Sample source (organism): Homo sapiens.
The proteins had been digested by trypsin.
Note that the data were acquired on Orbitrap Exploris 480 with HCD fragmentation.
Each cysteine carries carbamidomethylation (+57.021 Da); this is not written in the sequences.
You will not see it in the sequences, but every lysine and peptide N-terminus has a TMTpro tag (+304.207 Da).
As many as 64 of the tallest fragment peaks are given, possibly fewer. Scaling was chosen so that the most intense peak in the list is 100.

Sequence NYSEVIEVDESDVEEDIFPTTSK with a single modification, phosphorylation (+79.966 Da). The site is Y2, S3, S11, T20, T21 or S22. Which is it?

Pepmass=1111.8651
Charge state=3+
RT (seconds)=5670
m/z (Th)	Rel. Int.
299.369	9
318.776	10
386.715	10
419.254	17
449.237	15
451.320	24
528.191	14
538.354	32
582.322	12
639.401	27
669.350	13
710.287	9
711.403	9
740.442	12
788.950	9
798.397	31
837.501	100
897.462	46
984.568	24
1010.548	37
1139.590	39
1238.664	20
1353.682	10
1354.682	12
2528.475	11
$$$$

Result: site S11, NYSEVIEVDES[Phospho]DVEEDIFPTTSK. What is seen for b5+ at 897.462, b6+ at 1010.548 and b7+ at 1139.590 fits S11 and does not fit S3. The fragment evidence, b5+ at 897.462, b6+ at 1010.548 and b7+ at 1139.590, agrees with S11 but not with Y2. S11, not T20, is consistent with y4+ at 740.442, y5+ at 837.501 and y6+ at 984.568.

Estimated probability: 0.99
Fragment assignments:
mz,ion
451.320,y1+
538.354,y2+
639.401,y3+
740.442,y4+
837.501,y5+
984.568,y6+
419.254,b1+
582.322,b2+
669.350,b3+
798.397,b4+
897.462,b5+
1010.548,b6+
1139.590,b7+
1238.664,b8+
1353.682,b9+
1354.682,b9+ 13C